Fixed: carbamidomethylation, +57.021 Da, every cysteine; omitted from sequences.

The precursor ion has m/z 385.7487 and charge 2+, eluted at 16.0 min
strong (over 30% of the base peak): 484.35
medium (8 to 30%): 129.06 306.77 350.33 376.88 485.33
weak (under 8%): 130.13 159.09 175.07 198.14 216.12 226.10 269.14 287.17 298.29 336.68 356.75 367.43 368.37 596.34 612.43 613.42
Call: ASKPLVR
P(correct): 0.98
Mods: none
Calculated monoisotopic mass: 769.4810 Da
Precursor mass error: +2.4 ppm
Share of listed intensity explained: 82%
Bonds covered: 4 of 6
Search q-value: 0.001
Protein match: Type 1 encapsulin shell protein (enc, I6WZG6)
Neutral mass: 769.483 Da
Interpreted peaks: 159.09 is b2; 175.07 is y1; 269.14 is b3-H2O; 287.17 is b3; 306.77 is y5++; 350.33 is y6++; 376.88 is parent-H2O++; 484.35 is y4; 485.33 is y4 isotope; 596.34 is b6; 612.43 is y5; 613.42 is y5 isotope

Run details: The origin of the sample is Mycobacterium tuberculosis variant bovis BCG. The sample: strain: BCG; material: membrane vesicles; extract: SDS-PAGE in-gel tryptic digest. The enzyme used for digestion was trypsin. The spectra were recorded on LTQ Orbitrap Velos Pro. Expect fragment mass errors of up to 0.5 m/z.